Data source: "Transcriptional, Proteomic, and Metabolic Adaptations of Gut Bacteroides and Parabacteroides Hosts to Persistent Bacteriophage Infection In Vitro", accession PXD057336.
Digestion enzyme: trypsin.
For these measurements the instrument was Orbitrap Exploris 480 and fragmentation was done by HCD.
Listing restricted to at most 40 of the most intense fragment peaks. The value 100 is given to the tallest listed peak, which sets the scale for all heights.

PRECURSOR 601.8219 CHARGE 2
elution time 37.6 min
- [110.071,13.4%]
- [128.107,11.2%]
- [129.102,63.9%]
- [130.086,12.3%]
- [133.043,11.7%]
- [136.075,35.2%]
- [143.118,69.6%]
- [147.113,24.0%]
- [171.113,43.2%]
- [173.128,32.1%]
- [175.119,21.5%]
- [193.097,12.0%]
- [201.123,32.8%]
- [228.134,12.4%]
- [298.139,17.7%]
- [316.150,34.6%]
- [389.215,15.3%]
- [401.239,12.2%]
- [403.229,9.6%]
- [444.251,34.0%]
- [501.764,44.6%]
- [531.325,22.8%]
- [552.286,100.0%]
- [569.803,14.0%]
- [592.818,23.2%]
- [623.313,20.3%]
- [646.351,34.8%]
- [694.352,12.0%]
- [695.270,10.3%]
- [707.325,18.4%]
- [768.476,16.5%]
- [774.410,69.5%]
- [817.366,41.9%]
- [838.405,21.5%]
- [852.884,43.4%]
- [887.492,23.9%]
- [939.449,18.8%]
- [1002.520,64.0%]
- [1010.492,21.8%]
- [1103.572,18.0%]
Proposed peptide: VTDIQDKVER
Confidence: 99%
Chemical formula: C50H87N15O19
Calculated monoisotopic mass: 1201.6303 Da
Bonds covered: 8 of 9
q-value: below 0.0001
Neutral mass: 1201.629 Da
Ion assignments: 173.128 a2 | 175.119 y1 | 201.123 b2 | 298.139 b3-H2O | 316.150 b3 | 403.229 y3 | 444.251 y7(2+) | 501.764 y8(2+) | 531.325 y4 | 552.286 y9(2+) | 592.818 precursor-H2O(2+) | 646.351 y5 | 774.410 y6 | 887.492 y7 | 1002.520 y8 | 1103.572 y9
Another precursor seems to contribute: VAGYC[Carbamidomethyl]DKATGSAAYNQK, 3+, precursor 601.95. Ions: 147.113 y1 | 171.113 b2 | 228.134 b3 | 389.215 y3 | 623.313 y5 | 694.352 y6 | 838.405 y8 | 939.449 y9 | 1010.492 y10